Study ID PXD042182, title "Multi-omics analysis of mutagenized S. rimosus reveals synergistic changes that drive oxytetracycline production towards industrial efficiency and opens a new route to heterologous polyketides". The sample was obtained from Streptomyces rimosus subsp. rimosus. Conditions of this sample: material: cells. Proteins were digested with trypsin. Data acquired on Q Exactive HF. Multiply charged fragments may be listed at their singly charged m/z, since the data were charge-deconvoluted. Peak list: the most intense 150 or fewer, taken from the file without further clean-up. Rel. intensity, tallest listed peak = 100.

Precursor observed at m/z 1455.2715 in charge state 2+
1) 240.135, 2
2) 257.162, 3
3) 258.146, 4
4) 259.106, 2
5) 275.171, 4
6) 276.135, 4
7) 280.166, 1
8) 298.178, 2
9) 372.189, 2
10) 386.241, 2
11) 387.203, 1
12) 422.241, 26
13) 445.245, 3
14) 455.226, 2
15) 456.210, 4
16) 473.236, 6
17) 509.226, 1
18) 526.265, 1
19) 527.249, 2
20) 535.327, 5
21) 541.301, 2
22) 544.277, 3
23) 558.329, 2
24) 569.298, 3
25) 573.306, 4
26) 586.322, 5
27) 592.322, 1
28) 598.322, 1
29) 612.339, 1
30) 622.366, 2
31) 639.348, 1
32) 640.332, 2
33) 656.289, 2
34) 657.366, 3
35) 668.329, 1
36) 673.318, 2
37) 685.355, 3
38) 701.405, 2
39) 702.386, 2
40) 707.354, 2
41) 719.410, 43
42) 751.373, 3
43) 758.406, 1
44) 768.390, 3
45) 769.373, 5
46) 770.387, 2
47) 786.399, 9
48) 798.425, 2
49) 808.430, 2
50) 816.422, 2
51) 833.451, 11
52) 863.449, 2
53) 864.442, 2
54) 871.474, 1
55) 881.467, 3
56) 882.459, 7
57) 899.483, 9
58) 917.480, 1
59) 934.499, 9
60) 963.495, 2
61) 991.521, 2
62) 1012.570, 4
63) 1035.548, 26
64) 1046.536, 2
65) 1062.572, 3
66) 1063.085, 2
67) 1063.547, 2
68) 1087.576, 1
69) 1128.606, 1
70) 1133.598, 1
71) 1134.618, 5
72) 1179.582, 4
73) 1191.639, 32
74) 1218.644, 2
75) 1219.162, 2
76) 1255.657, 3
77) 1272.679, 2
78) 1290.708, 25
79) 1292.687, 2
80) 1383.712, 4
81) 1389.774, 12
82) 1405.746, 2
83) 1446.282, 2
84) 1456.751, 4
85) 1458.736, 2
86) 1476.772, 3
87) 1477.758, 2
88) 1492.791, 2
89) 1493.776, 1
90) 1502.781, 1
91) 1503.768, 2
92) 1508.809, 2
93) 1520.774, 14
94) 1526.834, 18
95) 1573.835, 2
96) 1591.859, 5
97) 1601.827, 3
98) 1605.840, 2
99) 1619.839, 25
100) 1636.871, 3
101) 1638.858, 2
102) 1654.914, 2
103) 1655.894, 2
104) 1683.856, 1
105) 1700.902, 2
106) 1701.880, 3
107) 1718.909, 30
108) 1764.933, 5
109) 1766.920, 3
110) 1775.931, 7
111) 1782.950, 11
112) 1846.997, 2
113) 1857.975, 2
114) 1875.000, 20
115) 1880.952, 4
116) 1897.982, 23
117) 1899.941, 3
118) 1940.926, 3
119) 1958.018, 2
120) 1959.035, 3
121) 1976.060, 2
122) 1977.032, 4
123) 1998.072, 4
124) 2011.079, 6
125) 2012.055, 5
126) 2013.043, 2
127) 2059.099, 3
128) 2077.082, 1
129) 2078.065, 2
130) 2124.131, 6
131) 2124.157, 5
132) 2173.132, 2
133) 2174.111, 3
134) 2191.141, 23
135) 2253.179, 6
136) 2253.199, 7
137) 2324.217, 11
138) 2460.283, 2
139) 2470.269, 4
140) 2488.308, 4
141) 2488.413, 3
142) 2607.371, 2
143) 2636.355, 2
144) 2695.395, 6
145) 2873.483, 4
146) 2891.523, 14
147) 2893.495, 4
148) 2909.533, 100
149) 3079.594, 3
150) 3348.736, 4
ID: ITSGNLAELIDQQHVVGVTTNPSIFQK
Estimated confidence: confident
Alternatives: nothing close
Theoretical neutral mass: 2908.5294 Da
Cleavages seen: 21 of 26
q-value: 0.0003
Protein's organism: Streptomyces rimosus
Precursor neutral mass: 2908.528 Da
Order taken from the database: I1-T2, S3-N5, P22-S23, Q26-K27
Fragment assignments: 257.162 = y2-H2O, 258.146 = y2-NH3, 259.106 = int SGN, 275.171 = y2, 276.135 = int FQ, 280.166 = int PSI-H2O, 298.178 = int PSI, 372.189 = int SGNL, 422.241 = y3, 445.245 = a5, 455.226 = b5-H2O, 456.210 = b5-NH3, 473.236 = b5, 535.327 = y4, 558.329 = a6, 569.298 = b6-NH3, 573.306 = int PSIFQ, 586.322 = b6, 639.348 = b7-H2O, 640.332 = b7-NH3, 701.405 = y6-H2O, 702.386 = y6-NH3, 719.410 = y6, 758.406 = a8, 768.390 = b8-H2O, 769.373 = b8-NH3, 786.399 = b8, 816.422 = y7-NH3, 833.451 = y7, 881.467 = b9-H2O, 882.459 = b9-NH3, 899.483 = b9, 917.480 = y8-NH3, 934.499 = y8, 1012.570 = b10, 1035.548 = y9, 1062.572 = y19^2+, 1134.618 = y10, 1191.639 = y11, 1219.162 = y22^2+, 1255.657 = b12, 1290.708 = y12, 1383.712 = b13, 1389.774 = y13, 1446.282 = precursor-H2O^2+, 1520.774 = b14, 1526.834 = y14, 1601.827 = b15-H2O, 1619.839 = b15, 1636.871 = y15-H2O, 1700.902 = b16-H2O, 1701.880 = b16-NH3, 1718.909 = b16, 1764.933 = y16-H2O, 1775.931 = b17, 1782.950 = y16, 1846.997 = a18, 1857.975 = b18-NH3, 1875.000 = b18, 1880.952 = y17-NH3, 1897.982 = y17, 1959.035 = b19-NH3, 1976.060 = b19, 2011.079 = y18, 2059.099 = b20-H2O, 2077.082 = b20, 2124.157 = y19, 2173.132 = b21-H2O, 2191.141 = b21, 2253.179 = y20, 2324.217 = y21, 2488.308 = b24, 2695.395 = y25, 2909.533 = precursor